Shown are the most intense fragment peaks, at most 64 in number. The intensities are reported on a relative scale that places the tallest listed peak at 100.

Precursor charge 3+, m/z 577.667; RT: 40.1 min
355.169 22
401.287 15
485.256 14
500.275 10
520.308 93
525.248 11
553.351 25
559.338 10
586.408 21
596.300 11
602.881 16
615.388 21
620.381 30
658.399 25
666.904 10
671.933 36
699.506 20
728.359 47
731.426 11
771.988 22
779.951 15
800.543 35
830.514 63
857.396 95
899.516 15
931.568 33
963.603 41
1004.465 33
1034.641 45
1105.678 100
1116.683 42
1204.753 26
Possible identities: {"ATPEQVAAYTLK[Carbamidomethyl]LLR": 0.90}
Elemental formula: C78H131N21O23
Calculated monoisotopic mass: 1729.9727 Da
Explained intensity: 47%
Bond coverage: 10 of 14
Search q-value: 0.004
Order taken from the database: A1-T2, T10-L11, L13-R15
Annotated peaks:
355.169 22 unknown
401.287 15 y3
485.256 14 unknown
500.275 10 unknown
520.308 93 y13^3
525.248 11 unknown
553.351 25 y9^2
559.338 10 unknown
586.408 21 y4
596.300 11 unknown
602.881 16 y10^2
615.388 21 unknown
620.381 30 unknown
658.399 25 y11-17^2
666.904 10 y11^2
671.933 36 unknown
699.506 20 unknown
728.359 47 unknown
731.426 11 y12^2
771.988 22 unknown
779.951 15 y13^2
800.543 35 y6
830.514 63 unknown
857.396 95 unknown
899.516 15 unknown
931.568 33 unknown
963.603 41 y7
1004.465 33 unknown
1034.641 45 y8
1105.678 100 y9
1116.683 42 unknown
1204.753 26 y10

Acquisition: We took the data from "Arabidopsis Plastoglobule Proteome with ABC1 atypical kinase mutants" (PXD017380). Derived from Arabidopsis thaliana. Proteolysis: trypsin. Acquired on Q Exactive.